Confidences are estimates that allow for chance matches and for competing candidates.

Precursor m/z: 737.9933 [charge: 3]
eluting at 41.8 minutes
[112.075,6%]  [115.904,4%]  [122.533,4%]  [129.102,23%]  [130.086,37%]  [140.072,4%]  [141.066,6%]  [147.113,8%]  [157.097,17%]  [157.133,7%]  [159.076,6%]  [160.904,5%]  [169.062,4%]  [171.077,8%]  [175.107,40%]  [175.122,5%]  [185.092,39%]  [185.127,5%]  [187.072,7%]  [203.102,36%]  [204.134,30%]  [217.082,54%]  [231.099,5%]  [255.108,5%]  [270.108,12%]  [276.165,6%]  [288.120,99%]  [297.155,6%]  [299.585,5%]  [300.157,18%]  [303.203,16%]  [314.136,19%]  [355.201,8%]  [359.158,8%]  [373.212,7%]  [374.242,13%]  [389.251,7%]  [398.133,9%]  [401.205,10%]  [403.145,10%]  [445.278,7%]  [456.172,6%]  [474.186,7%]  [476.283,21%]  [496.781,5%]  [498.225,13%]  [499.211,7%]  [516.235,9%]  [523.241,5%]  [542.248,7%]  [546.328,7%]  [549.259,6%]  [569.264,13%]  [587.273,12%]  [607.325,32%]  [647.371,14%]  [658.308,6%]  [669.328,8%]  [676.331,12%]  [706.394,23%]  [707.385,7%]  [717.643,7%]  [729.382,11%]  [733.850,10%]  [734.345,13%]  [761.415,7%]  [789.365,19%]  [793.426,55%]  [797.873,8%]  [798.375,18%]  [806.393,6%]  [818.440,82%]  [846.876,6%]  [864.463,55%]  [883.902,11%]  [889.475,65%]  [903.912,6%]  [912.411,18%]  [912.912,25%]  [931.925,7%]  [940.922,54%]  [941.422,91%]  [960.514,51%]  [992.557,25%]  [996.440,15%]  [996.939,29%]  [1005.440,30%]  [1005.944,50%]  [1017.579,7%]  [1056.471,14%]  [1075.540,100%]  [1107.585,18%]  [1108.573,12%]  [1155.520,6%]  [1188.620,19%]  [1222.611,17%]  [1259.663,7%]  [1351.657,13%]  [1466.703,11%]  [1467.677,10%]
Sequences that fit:
1. TTEGGGDQDEDDKASVMSLTR - confident
Calculated mass: 2210.9597 Da
Precursor mass error: -0.8 ppm
Intensity explained: 44%
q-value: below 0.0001
Organism: Toxoplasma gondii
Precursor neutral mass: 2210.958 Da
Order not shown by the fragments: G6-D7
Explained peaks: y1 175.122, y2 276.165, y3 389.251, y4 476.283, y5 607.325, y6 706.394, y7 793.426, y8 864.463, y9 992.557, y9++ 496.781, y10 1107.585, y11 1222.611, y12 1351.657, y12++ 676.331, y13++ 733.850, y14++ 797.873, y16++ 883.902, y17++ 912.411, y18++ 940.922, y19++ 1005.440, b2 203.102, y14-NH3++ 789.365, y15-NH3++ 846.876, y19-H2O++ 996.440, b2-H2O 185.092, b3-H2O 314.136, a2 175.107, int. DDK 359.158, y13++ M+1 734.345, y17++ M+1 912.912, y18++ M+1 941.422, y19-H2O++ M+1 996.939, y19++ M+1 1005.944
Another precursor seems to contribute: TDALDAAGNTTAAVGK, charge 2, m/z 738.37; its peaks: y1 147.113, y2 204.134, b2 217.082, b3 288.120, y3 303.203, y4 374.242, b4 401.205, y5 445.278, b5 516.235, y6 546.328, y7 647.371, b7 658.308, y8 761.415, y9 818.440, y10 889.475, y11 960.514, y12 1075.540, y13 1188.620, y14 1259.663

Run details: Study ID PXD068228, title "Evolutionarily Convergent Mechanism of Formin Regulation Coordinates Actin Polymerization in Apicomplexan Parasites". The sample analysed here came from Toxoplasma gondii ME49. Experimental condition: strain: ME49; extract: in-gel tryptic digest. Digested with trypsin. Data were collected on Orbitrap Eclipse.